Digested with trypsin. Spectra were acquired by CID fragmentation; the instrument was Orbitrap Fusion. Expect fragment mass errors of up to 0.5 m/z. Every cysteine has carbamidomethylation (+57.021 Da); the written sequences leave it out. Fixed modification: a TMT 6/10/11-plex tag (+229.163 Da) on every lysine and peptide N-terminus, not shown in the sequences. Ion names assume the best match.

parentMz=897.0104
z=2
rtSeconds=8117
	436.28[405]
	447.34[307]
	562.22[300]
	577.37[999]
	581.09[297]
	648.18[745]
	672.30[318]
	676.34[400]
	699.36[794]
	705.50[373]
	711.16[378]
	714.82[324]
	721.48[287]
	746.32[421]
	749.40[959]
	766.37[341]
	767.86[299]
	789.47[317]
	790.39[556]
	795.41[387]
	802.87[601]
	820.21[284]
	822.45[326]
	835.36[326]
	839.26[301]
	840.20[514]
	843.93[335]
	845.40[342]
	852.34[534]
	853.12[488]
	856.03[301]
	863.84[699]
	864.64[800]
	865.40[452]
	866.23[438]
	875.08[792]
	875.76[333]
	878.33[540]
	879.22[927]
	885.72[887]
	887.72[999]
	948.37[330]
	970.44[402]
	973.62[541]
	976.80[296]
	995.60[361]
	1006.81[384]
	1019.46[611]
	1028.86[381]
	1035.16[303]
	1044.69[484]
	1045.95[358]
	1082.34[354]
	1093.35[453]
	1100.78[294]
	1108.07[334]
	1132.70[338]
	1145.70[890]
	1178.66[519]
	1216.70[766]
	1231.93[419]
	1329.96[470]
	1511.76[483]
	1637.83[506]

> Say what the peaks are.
{"436.28": "a2", "562.22": "y6", "577.37": "b3", "721.48": "a5", "749.40": "b5", "820.21": "b6", "845.40": "y9", "948.37": "b7", "973.62": "y10", "1019.46": "b8", "1044.69": "y11", "1132.70": "b9", "1145.70": "y12", "1216.70": "y13", "1231.93": "b10", "1329.96": "y14"}

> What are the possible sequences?
SFLATAQALVTATGGR
Confidence: 99%
Also possible: none found

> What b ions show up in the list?
b3, b5, b6, b7, b8, b9 and b10.

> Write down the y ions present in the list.
y6, y9, y10, y11, y12, y13 and y14.

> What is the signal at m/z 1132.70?
The m/z 1132.70 peak is b9, meaning the first 9 residues (SFLATAQAL), charge 1+.